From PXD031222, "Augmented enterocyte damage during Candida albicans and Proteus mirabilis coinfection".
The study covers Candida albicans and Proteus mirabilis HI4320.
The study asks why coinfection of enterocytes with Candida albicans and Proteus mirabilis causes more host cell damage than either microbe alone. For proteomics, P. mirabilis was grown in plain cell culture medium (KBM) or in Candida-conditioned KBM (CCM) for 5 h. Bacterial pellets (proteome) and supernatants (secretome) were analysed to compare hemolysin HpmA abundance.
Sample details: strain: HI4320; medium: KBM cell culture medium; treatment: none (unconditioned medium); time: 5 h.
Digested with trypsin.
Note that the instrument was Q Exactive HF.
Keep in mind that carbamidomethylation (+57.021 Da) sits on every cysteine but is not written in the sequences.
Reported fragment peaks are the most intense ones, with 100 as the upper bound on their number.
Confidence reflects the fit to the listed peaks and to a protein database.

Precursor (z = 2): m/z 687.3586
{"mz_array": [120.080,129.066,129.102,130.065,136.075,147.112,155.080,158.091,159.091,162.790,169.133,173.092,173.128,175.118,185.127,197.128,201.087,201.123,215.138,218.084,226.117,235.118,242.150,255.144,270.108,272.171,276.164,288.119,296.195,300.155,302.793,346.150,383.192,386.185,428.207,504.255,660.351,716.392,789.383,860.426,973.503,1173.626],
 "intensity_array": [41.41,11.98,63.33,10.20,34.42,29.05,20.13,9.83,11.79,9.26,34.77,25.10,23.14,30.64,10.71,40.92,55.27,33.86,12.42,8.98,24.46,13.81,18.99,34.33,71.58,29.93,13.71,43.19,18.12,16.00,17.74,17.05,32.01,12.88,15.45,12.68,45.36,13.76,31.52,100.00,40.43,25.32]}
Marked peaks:
| m/z | ion |
|---|---|
| 175.118 | y1 +R |
| 272.171 | y2 +P |
| 504.255 | y4 +TM |
| 660.351 | y6 +GV |
| 789.383 | y7 +E |
| 860.426 | y8 +A |
| 973.503 | y9 +I |
| 1173.626 | y11 +SL |
| 201.087 | b2 +AE |
| 288.119 | b3 +S |
| 158.091 | y1-NH3 |
| 255.144 | y2-NH3 |
| 386.185 | y3-NH3 |
| 270.108 | b3-H2O |
| 383.192 | b4-H2O |
| 173.092 | a2 |
| 173.128 | int. SL-CO |
| 185.127 | int. IA |
| 201.123 | int. SL |
Putative IDs:
1. AESLIAEGVTMPR (0.99)
Formula: C58H100N16O20S
Calculated mass: 1372.7021 Da
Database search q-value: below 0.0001
Protein: Alpha-2-macroglobulin (PMI1851, B4EZT9)
Protein's organism: Proteus mirabilis
Observed mass: 1372.703 Da